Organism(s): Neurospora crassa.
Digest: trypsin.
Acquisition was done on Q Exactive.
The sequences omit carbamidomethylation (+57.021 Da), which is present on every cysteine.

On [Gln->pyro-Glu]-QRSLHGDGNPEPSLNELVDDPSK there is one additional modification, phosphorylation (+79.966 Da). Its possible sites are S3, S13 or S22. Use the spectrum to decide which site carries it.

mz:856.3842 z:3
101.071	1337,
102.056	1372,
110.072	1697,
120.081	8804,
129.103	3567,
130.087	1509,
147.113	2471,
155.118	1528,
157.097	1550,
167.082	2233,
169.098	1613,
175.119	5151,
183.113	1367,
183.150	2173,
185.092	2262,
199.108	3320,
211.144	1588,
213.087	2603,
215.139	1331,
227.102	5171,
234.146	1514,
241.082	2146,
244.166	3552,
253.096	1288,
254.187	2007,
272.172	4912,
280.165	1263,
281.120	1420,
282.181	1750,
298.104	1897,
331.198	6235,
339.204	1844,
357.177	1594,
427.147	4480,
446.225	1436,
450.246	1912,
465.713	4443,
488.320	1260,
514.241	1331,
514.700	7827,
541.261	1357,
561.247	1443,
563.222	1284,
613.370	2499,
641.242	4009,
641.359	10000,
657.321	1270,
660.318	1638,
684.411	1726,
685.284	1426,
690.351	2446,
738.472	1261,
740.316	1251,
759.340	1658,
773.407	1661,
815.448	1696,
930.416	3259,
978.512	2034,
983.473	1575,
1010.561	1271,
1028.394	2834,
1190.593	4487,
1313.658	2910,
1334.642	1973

Localization to S3 is in line with b9++ at 514.700, b9 at 1028.394 and y12 at 1313.658; localization to S13 is not. Ion evidence (y3 at 331.198, b9++ at 514.700 and y12 at 1313.658) fits S3, not S22. It is on S3, making the peptide [Gln->pyro-Glu]-QRS[Phospho]LHGDGNPEPSLNELVDDPSK.

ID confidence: 99%
Explained peaks: 514.700 (b9++), 331.198 (y3), 465.713 (b9-H3PO4++), 129.103 (y1-H2O), 930.416 (b9-H3PO4), 1313.658 (y12), 1028.394 (b9), 147.113 (y1), 450.246 (b4-H3PO4), 110.072 (imm(H)), 773.407 (y7), 759.340 (b7-H3PO4), 660.318 (y6), 357.177 (internal-LNE), 157.097 (y3-H2O++), 234.146 (y2), 130.087 (y1-NH3), 561.247 (y5), 446.225 (y4), 685.284 (b5), 102.056 (imm(E)), 541.261 (internal-PSLNE), 101.071 (imm(Q)), 514.241 (b10-H3PO4++), 563.222 (b10++), 657.321 (y12++)